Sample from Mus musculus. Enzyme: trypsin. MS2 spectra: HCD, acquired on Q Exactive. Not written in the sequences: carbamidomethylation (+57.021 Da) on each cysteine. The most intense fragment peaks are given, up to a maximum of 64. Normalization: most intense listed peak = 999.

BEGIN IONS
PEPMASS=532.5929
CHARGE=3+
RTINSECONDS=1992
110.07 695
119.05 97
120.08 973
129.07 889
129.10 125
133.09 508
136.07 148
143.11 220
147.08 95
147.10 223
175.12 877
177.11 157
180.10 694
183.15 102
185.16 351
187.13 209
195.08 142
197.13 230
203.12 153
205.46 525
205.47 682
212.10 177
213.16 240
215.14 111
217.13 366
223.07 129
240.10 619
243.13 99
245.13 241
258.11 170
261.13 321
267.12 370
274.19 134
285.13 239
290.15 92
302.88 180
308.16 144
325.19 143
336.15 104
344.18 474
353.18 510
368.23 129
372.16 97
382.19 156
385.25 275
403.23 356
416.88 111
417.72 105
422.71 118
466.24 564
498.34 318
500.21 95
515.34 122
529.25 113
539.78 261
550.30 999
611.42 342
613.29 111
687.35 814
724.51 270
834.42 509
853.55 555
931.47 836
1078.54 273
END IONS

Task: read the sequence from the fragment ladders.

The precursor at m/z 532.5929 with charge 3+ has a neutral mass of 1594.757 Da.

Take water plus a proton (19.018) as the start and read the y series from the C-terminus:
y1 175.12: +156.10 = R
y2 290.15: +115.03 = D
y3 403.23: +113.08 = L/I
y4 550.30: +147.07 = F
y5 687.35: +137.05 = H
y6 834.42: +147.07 = F
y7 931.47: +97.05 = P
y8 1078.54: +147.07 = F
Between the last y ion and the whole peptide (MH+): 517.22 = residues left unassigned

These singly charged ions give only part of the sequence: [gap 517.22]FPFHFLDR. Each L may be isoleucine.

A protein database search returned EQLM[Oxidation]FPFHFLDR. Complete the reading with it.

517.22: EQLM[Oxidation], 517.221 by calculation
The peptide's calculated mass is 1594.760 Da.

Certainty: confident, 99%
Annotated peaks:
110.07 → imm(H)
120.08 → imm(F)
175.12 → y(1)
217.13 → internal FP-CO
240.10 → b(2)-H2O
245.13 → internal FP
258.11 → b(2)
261.13 → internal LM[Oxidation]
285.13 → internal FH
290.15 → y(2)
344.18 → y(5)²⁺
353.18 → b(3)-H2O
382.19 → internal PFH
403.23 → y(3)
417.72 → y(6)²⁺
466.24 → y(7)²⁺
500.21 → b(4)-H2O
529.25 → internal FPFH
539.78 → y(8)²⁺
550.30 → y(4)
613.29 → y(9)²⁺
687.35 → y(5)
834.42 → y(6)
931.47 → y(7)
1078.54 → y(8)
Further peaks fit a co-eluting peptide: VLELLLPIR, charge 2, m/z 533.35; its peaks: b(2) 213.16, y(3) 385.25, y(4) 498.34, y(5) 611.42, y(6) 724.51, y(7) 853.55